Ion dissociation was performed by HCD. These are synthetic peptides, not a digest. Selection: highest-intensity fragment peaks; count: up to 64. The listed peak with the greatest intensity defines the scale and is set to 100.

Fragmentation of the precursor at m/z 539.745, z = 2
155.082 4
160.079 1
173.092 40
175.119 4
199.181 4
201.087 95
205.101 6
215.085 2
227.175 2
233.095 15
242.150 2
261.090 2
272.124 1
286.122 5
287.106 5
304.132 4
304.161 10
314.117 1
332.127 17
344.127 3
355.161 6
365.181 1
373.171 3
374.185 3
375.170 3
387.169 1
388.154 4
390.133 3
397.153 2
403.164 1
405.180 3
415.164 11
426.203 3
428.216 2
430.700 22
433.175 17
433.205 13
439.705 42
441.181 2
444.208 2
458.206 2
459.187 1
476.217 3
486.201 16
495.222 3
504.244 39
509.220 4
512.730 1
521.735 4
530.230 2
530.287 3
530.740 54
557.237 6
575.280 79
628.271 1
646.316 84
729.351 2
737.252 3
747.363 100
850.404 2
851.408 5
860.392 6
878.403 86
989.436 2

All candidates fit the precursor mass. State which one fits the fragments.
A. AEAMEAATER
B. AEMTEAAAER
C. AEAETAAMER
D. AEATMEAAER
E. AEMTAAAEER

Candidate E: AEMTAAAEER.

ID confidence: very high
Interpreted peaks: y1 = 175.119, y2 = 304.161, y3 = 433.205, y4 = 504.244, y5 = 575.280, y6 = 646.316, y7 = 747.363, y7++ = 374.185, y8 = 878.403, y8++ = 439.705, b2 = 201.087, b3 = 332.127, b4 = 433.175, y7-H2O = 729.351, y7-H2O++ = 365.181, y8-H2O = 860.392, y8-H2O++ = 430.700, y9-H2O = 989.436, y9-H2O++ = 495.222, b3-H2O = 314.117, b4-H2O = 415.164, b5-H2O = 486.201, b6-H2O = 557.237, b7-H2O = 628.271, a2 = 173.092, a3 = 304.132, a4 = 405.180, precursor-H2O++ = 530.740, int. MT-CO = 205.101, int. MT-H2O = 215.085, int. MT = 233.095, int. EM = 261.090, int. AAE = 272.124, int. MTAA = 375.170